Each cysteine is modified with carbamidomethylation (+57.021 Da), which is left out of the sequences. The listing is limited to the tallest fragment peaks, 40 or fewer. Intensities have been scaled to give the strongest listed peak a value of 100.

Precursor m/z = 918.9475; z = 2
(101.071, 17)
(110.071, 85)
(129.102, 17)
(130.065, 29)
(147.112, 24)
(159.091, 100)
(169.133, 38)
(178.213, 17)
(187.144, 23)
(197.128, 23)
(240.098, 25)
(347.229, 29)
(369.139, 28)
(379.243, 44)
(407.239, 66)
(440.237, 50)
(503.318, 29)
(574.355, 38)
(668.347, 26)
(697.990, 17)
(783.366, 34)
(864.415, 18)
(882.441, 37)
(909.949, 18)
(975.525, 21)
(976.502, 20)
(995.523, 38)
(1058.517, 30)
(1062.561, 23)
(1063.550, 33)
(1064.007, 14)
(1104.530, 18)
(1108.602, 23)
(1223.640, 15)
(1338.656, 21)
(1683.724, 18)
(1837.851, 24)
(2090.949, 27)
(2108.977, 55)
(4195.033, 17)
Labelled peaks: none
Best candidate: no confident match
Precursor neutral mass: 1835.880 Da

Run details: Conditions of this sample: material: cells. The digestion used trypsin. MS used: Orbitrap Fusion Lumos.